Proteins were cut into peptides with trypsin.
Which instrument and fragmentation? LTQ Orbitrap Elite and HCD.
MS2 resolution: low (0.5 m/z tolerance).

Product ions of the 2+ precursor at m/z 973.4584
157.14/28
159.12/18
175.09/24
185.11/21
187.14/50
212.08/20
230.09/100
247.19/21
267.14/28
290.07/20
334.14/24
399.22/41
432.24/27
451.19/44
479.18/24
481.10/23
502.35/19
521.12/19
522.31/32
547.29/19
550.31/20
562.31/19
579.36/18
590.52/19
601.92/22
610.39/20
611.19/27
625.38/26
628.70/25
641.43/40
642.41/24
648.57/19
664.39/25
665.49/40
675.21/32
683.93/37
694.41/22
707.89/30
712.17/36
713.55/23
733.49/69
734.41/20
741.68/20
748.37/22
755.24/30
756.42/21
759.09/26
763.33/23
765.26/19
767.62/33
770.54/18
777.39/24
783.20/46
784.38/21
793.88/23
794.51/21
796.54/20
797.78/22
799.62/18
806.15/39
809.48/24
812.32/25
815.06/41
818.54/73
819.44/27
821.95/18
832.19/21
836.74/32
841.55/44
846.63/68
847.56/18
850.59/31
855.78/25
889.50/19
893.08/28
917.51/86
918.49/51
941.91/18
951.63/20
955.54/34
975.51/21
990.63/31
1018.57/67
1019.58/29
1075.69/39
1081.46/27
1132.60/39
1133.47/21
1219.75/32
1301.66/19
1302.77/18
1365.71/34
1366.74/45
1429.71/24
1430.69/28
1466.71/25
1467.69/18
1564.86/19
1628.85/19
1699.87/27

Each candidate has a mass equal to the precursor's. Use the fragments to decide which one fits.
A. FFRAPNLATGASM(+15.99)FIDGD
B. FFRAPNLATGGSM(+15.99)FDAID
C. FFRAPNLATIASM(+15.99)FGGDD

FFRAPNLATGGSM(+15.99)FDAID, labeled B. Match counts for b and y ions: 8 for A, 17 for B and 8 for C.

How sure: 0.99
Fragment annotation: b(8) 917.51, a(7) 818.54, b(6) 733.49, b(7) 846.63, b(9) 1018.57, b(8) M+1 918.49, b(13) 1366.74, b(3) 451.19, b(15)++ 815.06, b(11) 1132.60, b(10) 1075.69, b(13)++ 683.93, b(4) 522.31, b(12) 1219.75, b(16)++ 850.59, b(9) M+1 1019.58, a(2) 267.14, b(16) 1699.87, b(11) M+1 1133.47, y(2) 247.19, b(6) M+1 734.41, b(15) 1628.85, a(8) 889.50, y(5)-H2O 562.31, b(7) M+1 847.56